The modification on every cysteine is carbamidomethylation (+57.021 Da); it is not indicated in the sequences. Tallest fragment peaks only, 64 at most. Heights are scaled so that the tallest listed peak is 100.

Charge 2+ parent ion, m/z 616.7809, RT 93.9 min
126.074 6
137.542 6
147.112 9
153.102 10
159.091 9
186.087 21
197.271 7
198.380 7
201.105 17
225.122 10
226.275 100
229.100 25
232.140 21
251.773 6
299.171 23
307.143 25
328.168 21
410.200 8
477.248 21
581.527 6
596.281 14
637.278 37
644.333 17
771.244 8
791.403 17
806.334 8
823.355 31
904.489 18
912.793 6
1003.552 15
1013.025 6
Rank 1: (pyro)-QLGQWCGLCK
Match probability: 99%
Calculated mass: 1231.5478 Da; Matched intensity: 36%; Cleavages seen: 6 of 9; Protein: 40S ribosomal protein S12 (CHLRE_04g214503v5, A8J9T0); Species: Chlamydomonas reinhardtii; Precursor neutral mass: 1231.547 Da
Marked peaks:
147.112: y1
159.091: immonium W
225.122: b2
299.171: int(LGQ)
307.143: y2
410.200: b4
477.248: y4
596.281: b5
637.278: y5
806.334: y6-NH3
823.355: y6

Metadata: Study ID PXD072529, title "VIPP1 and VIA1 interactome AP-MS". The study's record names Synechocystis sp. PCC 6803 and Chlamydomonas reinhardtii. Sample details: extract: co-immunoprecipitation eluate, in-gel trypsin digest. Proteins were digested with trypsin. Fragmentation type: HCD.